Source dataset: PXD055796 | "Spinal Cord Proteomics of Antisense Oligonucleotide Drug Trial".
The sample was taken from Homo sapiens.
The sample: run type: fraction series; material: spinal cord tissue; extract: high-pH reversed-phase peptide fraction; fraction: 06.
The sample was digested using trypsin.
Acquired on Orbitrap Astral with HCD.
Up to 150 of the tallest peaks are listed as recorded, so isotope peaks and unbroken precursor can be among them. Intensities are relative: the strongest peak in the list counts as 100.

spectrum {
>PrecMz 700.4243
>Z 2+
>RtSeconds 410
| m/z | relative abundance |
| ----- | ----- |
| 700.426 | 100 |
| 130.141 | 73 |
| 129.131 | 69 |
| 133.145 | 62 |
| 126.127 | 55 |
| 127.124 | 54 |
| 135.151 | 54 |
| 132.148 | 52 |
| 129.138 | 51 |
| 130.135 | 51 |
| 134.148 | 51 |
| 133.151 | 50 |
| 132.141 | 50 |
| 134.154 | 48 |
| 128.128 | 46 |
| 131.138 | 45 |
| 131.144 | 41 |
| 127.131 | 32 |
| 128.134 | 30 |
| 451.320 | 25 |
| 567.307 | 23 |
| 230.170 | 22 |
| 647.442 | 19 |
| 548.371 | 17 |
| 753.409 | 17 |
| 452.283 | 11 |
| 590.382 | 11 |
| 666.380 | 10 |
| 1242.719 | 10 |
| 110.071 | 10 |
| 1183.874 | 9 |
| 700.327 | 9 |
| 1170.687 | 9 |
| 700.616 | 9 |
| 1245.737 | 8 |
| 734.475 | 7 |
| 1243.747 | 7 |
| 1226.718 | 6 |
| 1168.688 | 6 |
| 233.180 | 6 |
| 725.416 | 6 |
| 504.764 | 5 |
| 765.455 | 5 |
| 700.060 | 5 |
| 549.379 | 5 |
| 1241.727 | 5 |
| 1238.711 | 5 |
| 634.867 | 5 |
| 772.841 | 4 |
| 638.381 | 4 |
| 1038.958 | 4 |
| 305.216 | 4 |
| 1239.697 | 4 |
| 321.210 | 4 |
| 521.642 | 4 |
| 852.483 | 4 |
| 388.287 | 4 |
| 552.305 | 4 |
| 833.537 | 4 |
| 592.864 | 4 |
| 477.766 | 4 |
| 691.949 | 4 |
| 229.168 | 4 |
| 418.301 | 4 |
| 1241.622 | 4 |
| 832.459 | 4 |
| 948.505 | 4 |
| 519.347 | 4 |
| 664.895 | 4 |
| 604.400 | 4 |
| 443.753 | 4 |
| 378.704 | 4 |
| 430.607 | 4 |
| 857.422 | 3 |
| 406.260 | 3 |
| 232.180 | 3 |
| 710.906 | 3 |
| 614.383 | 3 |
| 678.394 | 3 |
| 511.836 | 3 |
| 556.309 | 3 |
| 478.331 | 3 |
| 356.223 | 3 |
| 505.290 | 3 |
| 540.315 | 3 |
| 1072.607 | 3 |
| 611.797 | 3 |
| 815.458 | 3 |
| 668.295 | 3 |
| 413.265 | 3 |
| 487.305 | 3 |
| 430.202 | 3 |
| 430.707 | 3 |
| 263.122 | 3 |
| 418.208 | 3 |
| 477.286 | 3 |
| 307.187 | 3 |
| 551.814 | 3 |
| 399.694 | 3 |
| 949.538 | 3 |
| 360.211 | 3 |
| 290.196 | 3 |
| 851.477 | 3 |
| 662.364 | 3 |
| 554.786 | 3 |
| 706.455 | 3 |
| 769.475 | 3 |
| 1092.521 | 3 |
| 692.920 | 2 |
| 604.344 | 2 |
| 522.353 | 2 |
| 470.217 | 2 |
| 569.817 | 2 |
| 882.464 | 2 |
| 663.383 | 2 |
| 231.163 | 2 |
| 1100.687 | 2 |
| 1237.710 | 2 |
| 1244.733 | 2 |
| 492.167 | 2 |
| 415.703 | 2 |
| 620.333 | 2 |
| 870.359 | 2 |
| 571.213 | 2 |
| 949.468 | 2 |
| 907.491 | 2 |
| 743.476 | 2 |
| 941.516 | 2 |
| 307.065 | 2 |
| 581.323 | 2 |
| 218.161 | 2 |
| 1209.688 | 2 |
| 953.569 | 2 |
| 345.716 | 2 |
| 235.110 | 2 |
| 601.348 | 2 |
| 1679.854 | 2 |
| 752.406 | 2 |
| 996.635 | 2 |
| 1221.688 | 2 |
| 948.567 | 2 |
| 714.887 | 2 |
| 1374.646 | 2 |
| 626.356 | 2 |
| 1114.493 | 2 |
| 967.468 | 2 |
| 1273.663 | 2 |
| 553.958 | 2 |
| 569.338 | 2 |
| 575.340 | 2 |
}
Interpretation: [TMTpro]-FDVSPVK[TMTpro]
Assignment confidence: 90%
PTMs: a TMTpro tag on the N-terminus and a TMTpro tag on K7 | Elemental formula: C53[13C]14H108N10[15N]4O17 | Precursor mass error: -2.0 ppm | Matched intensity: 72% | Bonds covered: 5 of 6 | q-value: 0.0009 | Protein's organism: Homo sapiens | Observed mass: 1398.834 Da | Stretches of unproven order: P5-V6
Peak assignments:
126.127  reporter
127.124  reporter
127.131  reporter
128.128  reporter
128.134  reporter
129.131  reporter
129.138  reporter
130.135  reporter
130.141  reporter
131.138  reporter
131.144  reporter
132.141  reporter
132.148  reporter
133.145  reporter
133.151  reporter
134.148  reporter
134.154  reporter
135.151  reporter
305.216  tag ion
451.320  y1+
452.283  b1+
567.307  b2+
638.381  a3+
647.442  y3+
666.380  b3+
700.426  precursor++
725.416  a4+
734.475  y4+
753.409  b4+
832.459  b5-H2O+
833.537  y5+
948.567  y6+
949.538  b6+